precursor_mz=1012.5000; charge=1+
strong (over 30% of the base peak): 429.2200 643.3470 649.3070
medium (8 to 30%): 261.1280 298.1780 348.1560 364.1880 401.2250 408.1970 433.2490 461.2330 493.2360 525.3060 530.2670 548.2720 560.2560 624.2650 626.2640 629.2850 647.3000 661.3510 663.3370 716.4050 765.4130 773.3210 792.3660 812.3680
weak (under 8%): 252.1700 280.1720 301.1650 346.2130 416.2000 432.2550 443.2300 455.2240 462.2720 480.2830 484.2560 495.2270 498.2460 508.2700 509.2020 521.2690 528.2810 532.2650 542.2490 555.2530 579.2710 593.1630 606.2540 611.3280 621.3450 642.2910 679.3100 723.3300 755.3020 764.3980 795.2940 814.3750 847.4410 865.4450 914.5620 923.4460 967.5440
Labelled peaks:
m/z 649.3070: y6
m/z 812.3680: y7 +Y
m/z 364.1880: b3 +SLY
m/z 461.2330: b4 +P
m/z 548.2720: b5 +S
m/z 661.3510: b6 +I
m/z 923.4460: b8 +MM
m/z 443.2300: b4-H2O
m/z 530.2670: b5-H2O
m/z 643.3470: b6-H2O
m/z 433.2490: a4
m/z 298.1780: internal-PSI
m/z 348.1560: internal-YPS
m/z 429.2200: internal-PSIM
m/z 560.2560: internal-PSIMM
Best candidate: SLYPSIMMA
Estimated probability: 0.99
Mods: none
Chemical formula: C45H73N9O13S2
Precursor error: +15.6 ppm
Intensity explained: 48%
Cleavages seen: 6 of 8
Protein: DNA polymerase delta catalytic subunit (POLD1, P28340)
Protein positions: 605-613
Neutral mass: 1011.493 Da

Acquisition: Sampled organism(s): Homo sapiens. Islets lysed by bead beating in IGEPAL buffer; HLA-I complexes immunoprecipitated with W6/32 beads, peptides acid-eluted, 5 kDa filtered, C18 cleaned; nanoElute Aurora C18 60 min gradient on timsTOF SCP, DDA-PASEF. Sample details: material: pancreatic islets; clinical group: non-diabetic donor; treatment: none (untreated); extract: HLA class I-bound peptides (W6/32 immunoprecipitation). The analysis was done without digesting the sample with a protease. Mass spectrometer used: timsTOF SCP.